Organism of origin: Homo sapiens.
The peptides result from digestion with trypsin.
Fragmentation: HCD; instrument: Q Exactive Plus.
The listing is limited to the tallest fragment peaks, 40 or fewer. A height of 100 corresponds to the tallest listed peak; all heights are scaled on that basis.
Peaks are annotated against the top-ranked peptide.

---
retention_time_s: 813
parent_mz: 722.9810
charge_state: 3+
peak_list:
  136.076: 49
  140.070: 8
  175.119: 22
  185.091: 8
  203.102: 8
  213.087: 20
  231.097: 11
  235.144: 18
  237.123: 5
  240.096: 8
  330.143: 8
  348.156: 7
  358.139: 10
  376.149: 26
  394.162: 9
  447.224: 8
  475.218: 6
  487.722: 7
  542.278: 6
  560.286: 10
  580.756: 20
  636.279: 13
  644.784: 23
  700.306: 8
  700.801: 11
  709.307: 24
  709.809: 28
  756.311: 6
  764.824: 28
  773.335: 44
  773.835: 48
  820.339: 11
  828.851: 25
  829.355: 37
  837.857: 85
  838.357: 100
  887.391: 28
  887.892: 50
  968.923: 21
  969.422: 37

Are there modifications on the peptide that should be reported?
The answer is no.

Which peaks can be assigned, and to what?
838.357: y14++ iso1, 837.857: y14++, 887.892: y15++ iso1, 136.076: imm. Y, 773.835: y13++ iso1, 773.335: y13++, 829.355: y14-H2O++ iso1, 969.422: y16++ iso1, 764.824: y13-NH3++, 709.809: y12++ iso1, 887.391: y15++, 376.149: b3-H2O, 828.851: y14-H2O++, 709.307: y12++, 644.784: y11++, 175.119: y1, 968.923: y16++, 213.087: b2-H2O, 580.756: y10++, 231.097: b2, 700.801: y12-H2O++ iso1, 560.286: y4, 394.162: b3, 700.306: y12-H2O++, 203.102: a2, 487.722: y8++, 475.218: b4-H2O, 542.278: y4-H2O

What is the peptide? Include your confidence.
ETYVEQEQGENANDRNDR, 0.99